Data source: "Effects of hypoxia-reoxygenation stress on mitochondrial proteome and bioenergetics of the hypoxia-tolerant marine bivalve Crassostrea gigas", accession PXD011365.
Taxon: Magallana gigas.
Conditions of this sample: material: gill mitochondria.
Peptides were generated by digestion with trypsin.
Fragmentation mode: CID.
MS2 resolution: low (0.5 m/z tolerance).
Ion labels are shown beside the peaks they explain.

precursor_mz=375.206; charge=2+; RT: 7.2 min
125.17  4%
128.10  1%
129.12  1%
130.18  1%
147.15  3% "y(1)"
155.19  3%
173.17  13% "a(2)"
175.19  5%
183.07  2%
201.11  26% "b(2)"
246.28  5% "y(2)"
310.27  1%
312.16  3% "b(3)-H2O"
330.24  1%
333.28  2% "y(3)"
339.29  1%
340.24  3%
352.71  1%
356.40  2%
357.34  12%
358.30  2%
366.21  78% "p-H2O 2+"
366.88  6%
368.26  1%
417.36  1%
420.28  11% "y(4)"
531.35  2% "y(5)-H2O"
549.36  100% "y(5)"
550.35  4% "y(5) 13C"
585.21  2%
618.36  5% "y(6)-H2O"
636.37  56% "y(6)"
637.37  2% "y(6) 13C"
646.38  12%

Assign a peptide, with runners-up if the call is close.
LSESSVK, probability 0.99

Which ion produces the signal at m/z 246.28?
The identity of the m/z 246.28 peak is y(2): the last 2 residues (VK), charge 1+.

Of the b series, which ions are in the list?
b2.